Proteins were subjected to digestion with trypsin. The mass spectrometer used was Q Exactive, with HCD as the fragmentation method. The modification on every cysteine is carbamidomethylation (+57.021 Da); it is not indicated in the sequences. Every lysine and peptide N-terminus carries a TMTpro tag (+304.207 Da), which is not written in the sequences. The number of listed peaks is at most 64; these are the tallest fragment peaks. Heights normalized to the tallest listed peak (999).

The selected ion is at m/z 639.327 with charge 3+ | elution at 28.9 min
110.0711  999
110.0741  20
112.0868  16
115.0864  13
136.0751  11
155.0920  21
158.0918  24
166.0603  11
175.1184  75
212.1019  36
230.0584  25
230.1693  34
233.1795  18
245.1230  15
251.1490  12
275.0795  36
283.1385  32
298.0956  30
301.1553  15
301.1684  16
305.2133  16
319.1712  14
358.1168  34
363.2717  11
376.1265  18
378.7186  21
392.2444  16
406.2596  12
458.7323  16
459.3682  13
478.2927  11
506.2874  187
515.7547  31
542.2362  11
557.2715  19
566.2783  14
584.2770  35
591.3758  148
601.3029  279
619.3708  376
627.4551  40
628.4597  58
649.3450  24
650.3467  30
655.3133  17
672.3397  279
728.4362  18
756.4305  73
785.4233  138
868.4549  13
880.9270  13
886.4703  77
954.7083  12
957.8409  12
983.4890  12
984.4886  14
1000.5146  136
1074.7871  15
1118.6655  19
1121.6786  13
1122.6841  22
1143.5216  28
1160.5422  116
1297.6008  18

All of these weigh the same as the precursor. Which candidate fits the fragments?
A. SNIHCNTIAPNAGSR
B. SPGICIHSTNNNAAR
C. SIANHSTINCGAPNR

Best fit: A
Matching the b and y ions to the spectrum gives 18 for A, 2 for B and 2 for C.

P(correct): 0.99
Matched peaks: 110.0711 [imm. H]; 112.0868 [imm. R-NH3]; 158.0918 [y1-NH3]; 175.1184 [y1]; 212.1019 [PN internal]; 245.1230 [y2-NH3]; 251.1490 [IH internal]; 275.0795 [CN internal]; 283.1385 [APN internal]; 298.0956 [HC internal]; 301.1553 [y6(2+)]; 305.2133 [whole tag]; 319.1712 [y3]; 358.1168 [CNT-H2O internal]; 376.1265 [CNT internal]; 378.7186 [b4(2+)]; 392.2444 [b1]; 458.7323 [b5(2+)]; 478.2927 [a2]; 506.2874 [b2]; 515.7547 [b6(2+)]; 557.2715 [b7-H2O(2+)]; 566.2783 [b7(2+)]; 584.2770 [y6-NH3]; 591.3758 [a3]; 601.3029 [y6]; 619.3708 [b3]; 655.3133 [y7-NH3]; 672.3397 [y7]; 728.4362 [a4]; 756.4305 [b4]; 785.4233 [y8]; 868.4549 [y9-H2O]; 886.4703 [y9]; 983.4890 [y10-NH3]; 984.4886 [y10-NH3 M+1]; 1000.5146 [y10]; 1143.5216 [y11-NH3]; 1160.5422 [y11]; 1297.6008 [y12]